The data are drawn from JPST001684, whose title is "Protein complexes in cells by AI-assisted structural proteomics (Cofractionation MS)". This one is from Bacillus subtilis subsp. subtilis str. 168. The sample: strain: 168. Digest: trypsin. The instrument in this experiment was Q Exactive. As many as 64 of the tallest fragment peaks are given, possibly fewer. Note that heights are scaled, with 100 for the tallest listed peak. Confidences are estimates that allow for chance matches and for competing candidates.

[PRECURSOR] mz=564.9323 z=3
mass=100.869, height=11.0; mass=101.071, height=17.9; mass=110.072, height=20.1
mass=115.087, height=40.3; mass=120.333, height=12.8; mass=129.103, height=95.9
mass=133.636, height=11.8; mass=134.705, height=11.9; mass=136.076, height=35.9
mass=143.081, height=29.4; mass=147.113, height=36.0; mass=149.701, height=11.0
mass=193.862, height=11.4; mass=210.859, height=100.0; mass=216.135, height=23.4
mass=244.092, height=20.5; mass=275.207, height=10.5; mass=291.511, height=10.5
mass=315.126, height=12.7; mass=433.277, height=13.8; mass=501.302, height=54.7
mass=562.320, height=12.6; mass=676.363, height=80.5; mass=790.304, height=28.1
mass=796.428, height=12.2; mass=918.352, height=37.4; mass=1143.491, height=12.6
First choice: SSYHADEQVNEASKK (confidence 99%)
Modifications: none
Calculated mass: 1691.7751 Da
Precursor mass error: -0.0 ppm
Share of listed intensity explained: 50%
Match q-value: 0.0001
Ion assignments:
* 101.071 = Imm-Q
* 110.072 = Imm-H
* 129.103 = y1-H2O
* 136.076 = Imm-Y
* 147.113 = y1
* 275.207 = y2
* 433.277 = y4
* 562.320 = y5
* 676.363 = y6
* 790.304 = b7
* 918.352 = b8